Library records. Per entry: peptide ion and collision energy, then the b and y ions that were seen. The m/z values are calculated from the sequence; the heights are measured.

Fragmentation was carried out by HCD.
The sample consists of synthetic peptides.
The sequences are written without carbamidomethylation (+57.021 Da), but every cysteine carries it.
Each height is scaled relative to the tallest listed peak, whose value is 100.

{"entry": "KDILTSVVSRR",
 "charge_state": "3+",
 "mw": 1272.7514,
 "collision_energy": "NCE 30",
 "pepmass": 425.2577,
 "ions": [[175.119,5,"y1+"],[244.129,2,"b2+"],[352.214,2,"y6++"],[357.213,1,"b3+"],[402.738,11,"y7++"],[418.252,2,"y3+"],[459.280,22,"y8++"],[515.822,39,"y9++"],[573.336,100,"y10++"],[703.421,1,"y6+"],[804.469,1,"y7+"]]}

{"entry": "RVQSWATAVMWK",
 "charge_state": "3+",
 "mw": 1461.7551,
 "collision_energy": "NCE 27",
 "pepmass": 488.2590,
 "ions": [[147.113,24,"y1+"],[192.621,4,"b3++"],[256.177,8,"b2+"],[282.154,4,"y4++"],[329.177,33,"b5++"],[333.192,47,"y2+"],[364.696,6,"b6++"],[368.197,12,"y6++"],[384.235,43,"b3+"],[403.715,2,"y7++"],[415.219,12,"b7++"],[464.233,49,"y3+"],[471.267,100,"b4+"],[563.301,55,"y4+"],[634.338,61,"y5+"],[657.347,73,"b5+"],[728.384,63,"b6+"],[735.386,90,"y6+"],[806.423,57,"y7+"],[829.432,14,"b7+"],[900.469,8,"b8+"]]}

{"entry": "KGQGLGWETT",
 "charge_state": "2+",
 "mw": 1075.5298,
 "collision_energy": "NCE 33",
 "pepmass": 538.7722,
 "ions": [[120.066,100,"y1+"],[186.124,7,"b2+"],[221.113,100,"y2+"],[314.182,16,"b3+"],[350.156,3,"y3+"],[364.198,11,"b7++"],[371.204,6,"b4+"],[428.719,4,"b8++"],[479.243,12,"b9++"],[484.288,39,"b5+"],[541.309,34,"b6+"],[727.389,65,"b7+"],[856.431,85,"b8+"],[957.479,16,"b9+"]]}

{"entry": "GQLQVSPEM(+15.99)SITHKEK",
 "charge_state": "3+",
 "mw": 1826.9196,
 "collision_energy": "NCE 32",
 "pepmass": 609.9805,
 "ions": [[147.113,10,"y1+"],[186.087,100,"b2+"],[276.155,9,"y2+"],[299.171,19,"b3+"],[404.250,10,"y3+"],[427.230,3,"b4+"],[495.258,3,"y8++"],[526.298,2,"b5+"],[541.309,9,"y4+"],[559.779,3,"y9++"],[608.306,67,"y10++"],[642.357,16,"y5+"],[651.822,57,"y11++"],[701.356,31,"y12++"],[755.441,3,"y6+"],[765.385,10,"y13++"],[821.927,14,"y14++"],[842.473,9,"y7+"],[989.508,6,"y8+"],[1118.551,3,"y9+"],[1215.604,13,"y10+"],[1302.636,9,"y11+"],[1401.704,3,"y12+"]]}

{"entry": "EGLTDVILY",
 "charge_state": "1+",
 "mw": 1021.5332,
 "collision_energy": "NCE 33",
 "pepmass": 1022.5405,
 "ions": [[187.071,10,"b2+"],[295.165,10,"y2+"],[300.155,30,"b3+"],[401.203,8,"b4+"],[516.230,57,"b5+"],[615.298,100,"b6+"],[728.383,39,"b7+"],[841.467,4,"b8+"]]}

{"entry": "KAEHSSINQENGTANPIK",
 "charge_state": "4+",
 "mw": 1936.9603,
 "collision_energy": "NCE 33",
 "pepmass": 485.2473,
 "ions": [[147.113,37,"y1+"],[179.128,8,"y3++"],[233.624,6,"b4++"],[260.197,13,"y2+"],[277.140,3,"b5++"],[320.656,21,"b6++"],[329.182,6,"b3+"],[357.250,100,"y3+"],[377.198,24,"b7++"],[434.220,89,"b8++"],[466.241,25,"b4+"],[471.293,41,"y4+"],[498.249,43,"b9++"],[542.330,65,"y5+"],[553.273,10,"b5+"],[562.770,11,"b10++"],[640.305,28,"b6+"],[643.377,22,"y6+"],[648.302,2,"b12++"],[700.399,56,"y7+"],[753.389,33,"b7+"],[814.442,48,"y8+"],[867.432,26,"b8+"],[943.484,2,"y9+"],[995.490,6,"b9+"]]}

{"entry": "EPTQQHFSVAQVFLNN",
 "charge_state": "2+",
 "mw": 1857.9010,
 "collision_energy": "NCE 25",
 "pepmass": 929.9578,
 "ions": [[133.061,6,"y1+"],[247.104,83,"y2+"],[360.188,48,"y3+"],[507.256,56,"y4+"],[563.270,6,"b10++"],[606.325,15,"y5+"],[627.299,65,"b11++"],[676.833,100,"b12++"],[721.326,7,"b6+"],[734.383,10,"y6+"],[750.367,63,"b13++"],[805.420,7,"y7+"],[806.910,26,"b14++"],[863.931,16,"b15++"],[868.395,11,"b7+"],[904.489,3,"y8+"],[955.427,7,"b8+"],[991.521,3,"y9+"],[1054.495,21,"b9+"],[1125.532,22,"b10+"],[1253.591,28,"b11+"],[1352.659,56,"b12+"],[1499.728,29,"b13+"],[1612.812,18,"b14+"]]}

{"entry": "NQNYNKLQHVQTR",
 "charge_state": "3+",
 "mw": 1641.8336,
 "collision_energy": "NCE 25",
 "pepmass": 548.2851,
 "ions": [[243.109,23,"b2+"],[320.680,8,"y5++"],[357.152,4,"b3+"],[384.709,2,"y6++"],[404.225,8,"y3+"],[438.222,3,"b7++"],[441.251,5,"y7++"],[502.251,3,"b8++"],[503.294,11,"y4+"],[505.299,3,"y8++"],[520.215,2,"b4+"],[562.320,11,"y9++"],[570.781,3,"b9++"],[620.315,4,"b10++"],[640.353,14,"y5+"],[643.852,21,"y10++"],[684.344,2,"b11++"],[700.873,100,"y11++"],[764.903,3,"y12++"],[768.411,4,"y6+"],[875.437,2,"b7+"],[881.495,3,"y7+"],[1003.496,4,"b8+"]]}

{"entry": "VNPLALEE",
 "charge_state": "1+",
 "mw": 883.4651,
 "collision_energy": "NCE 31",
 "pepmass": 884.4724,
 "ions": [[148.060,15,"y1+"],[214.119,87,"b2+"],[277.103,14,"y2+"],[311.171,55,"b3+"],[390.187,6,"y3+"],[424.255,47,"b4+"],[461.224,14,"y4+"],[495.293,79,"b5+"],[608.377,41,"b6+"],[671.361,100,"y6+"],[737.419,11,"b7+"]]}